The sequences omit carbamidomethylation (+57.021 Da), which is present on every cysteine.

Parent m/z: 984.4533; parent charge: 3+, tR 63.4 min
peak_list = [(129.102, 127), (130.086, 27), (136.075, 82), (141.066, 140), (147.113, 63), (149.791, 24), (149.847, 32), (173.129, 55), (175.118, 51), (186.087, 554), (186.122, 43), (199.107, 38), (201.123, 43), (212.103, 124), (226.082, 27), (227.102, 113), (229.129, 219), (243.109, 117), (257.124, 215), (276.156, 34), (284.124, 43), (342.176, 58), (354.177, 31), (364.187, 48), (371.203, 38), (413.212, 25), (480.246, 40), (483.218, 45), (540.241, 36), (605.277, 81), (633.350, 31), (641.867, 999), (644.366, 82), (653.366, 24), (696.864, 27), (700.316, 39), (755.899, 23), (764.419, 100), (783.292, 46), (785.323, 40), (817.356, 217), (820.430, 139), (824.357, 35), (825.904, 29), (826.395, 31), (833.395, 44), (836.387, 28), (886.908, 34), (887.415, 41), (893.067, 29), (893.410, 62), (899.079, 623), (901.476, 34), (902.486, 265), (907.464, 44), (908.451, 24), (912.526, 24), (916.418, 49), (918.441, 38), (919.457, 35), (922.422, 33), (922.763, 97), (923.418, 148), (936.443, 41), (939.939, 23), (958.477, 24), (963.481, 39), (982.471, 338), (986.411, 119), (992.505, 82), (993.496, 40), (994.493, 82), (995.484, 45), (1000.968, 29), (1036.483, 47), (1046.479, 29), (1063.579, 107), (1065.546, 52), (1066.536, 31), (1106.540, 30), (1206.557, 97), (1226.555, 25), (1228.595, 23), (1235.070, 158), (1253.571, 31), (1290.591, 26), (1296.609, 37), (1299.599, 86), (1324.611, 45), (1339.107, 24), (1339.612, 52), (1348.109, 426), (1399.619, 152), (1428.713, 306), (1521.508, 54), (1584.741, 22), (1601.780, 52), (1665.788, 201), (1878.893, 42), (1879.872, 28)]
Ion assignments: 129.102 y1-H2O | 130.086 y1-NH3 | 147.113 y1 | 186.087 b3 | 229.129 a4 | 257.124 b4 | 276.156 y2 | 284.124 PEG internal | 354.177 b5 | 483.218 b6 | 540.241 b7 | 605.277 y5 | 700.316 y12^2+ | 817.356 y7 | 836.387 y15^2+ | 886.908 y16^2+ | 887.415 y16^2+ iso1 | 916.418 y8 | 936.443 y17^2+ | 1000.968 y18^2+ | 1036.483 y19^2+ | 1206.557 y22^2+ | 1226.555 y23-NH3^2+ | 1235.070 y23^2+ | 1290.591 y24-H2O^2+ | 1299.599 y24^2+ | 1339.107 y25-H2O^2+ | 1339.612 y25-NH3^2+ | 1348.109 y25^2+ | 1399.619 y12 | 1584.741 y14
First choice: GGAAPEGPNEAEVTSGKPEQEVPDAEEEK - 99%
PTMs: none
Molecular formula: C122H191N33O52
Mass error: +2.2 ppm
Explained intensity: 34%
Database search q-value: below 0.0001
Source protein: Nuclear autoantigenic sperm protein (NASP, P49321)
Location: 215-243
Precursor neutral mass: 2950.338 Da

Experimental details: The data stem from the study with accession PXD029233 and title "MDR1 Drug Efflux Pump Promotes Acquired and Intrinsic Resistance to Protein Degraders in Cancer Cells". Organism of origin: Homo sapiens. The sample was digested using trypsin. Method used for fragmentation: HCD.